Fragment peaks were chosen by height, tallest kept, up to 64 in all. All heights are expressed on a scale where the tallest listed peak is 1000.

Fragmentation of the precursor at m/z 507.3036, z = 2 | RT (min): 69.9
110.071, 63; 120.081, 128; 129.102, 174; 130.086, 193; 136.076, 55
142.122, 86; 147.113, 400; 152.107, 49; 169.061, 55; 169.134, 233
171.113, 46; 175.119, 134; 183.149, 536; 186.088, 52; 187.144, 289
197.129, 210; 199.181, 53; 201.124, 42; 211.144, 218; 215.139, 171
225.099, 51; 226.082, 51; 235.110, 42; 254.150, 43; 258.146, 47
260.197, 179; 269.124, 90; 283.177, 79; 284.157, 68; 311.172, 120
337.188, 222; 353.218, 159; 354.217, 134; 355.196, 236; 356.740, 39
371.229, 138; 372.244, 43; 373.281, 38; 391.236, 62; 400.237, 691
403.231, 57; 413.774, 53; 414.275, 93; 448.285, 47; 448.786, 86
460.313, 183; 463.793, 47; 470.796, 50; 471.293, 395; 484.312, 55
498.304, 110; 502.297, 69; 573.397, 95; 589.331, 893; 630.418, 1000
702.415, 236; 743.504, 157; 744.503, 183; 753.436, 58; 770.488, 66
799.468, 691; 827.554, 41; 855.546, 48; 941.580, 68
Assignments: 175.119: y1, 187.144: a2, 197.129: b2-H2O, 215.139: b2, 391.236: y7-H2O^2+, 400.237: y7^2+, 403.231: y3, 502.297: y4, 589.331: y5, 702.415: y6, 799.468: y7
Hits:
- LTPISVLDR: 0.99
PTMs: none; Protein: ATP-dependent RNA helicase SUPV3L1, mitochondrial (Supv3l1, Q5EBA1); Protein positions: 348-356; Species: Rattus norvegicus; Neutral mass: 1012.593 Da

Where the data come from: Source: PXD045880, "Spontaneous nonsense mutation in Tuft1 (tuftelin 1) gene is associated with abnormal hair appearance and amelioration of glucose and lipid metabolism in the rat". The biological source of the sample is Rattus norvegicus. Experimental condition: strain: BXH6 recombinant inbred; material: liver; genotype: Tuft1 nonsense mutant. Peptides were generated by digestion with trypsin. Instrument used: Orbitrap Exploris 480. Fragmentation used: HCD.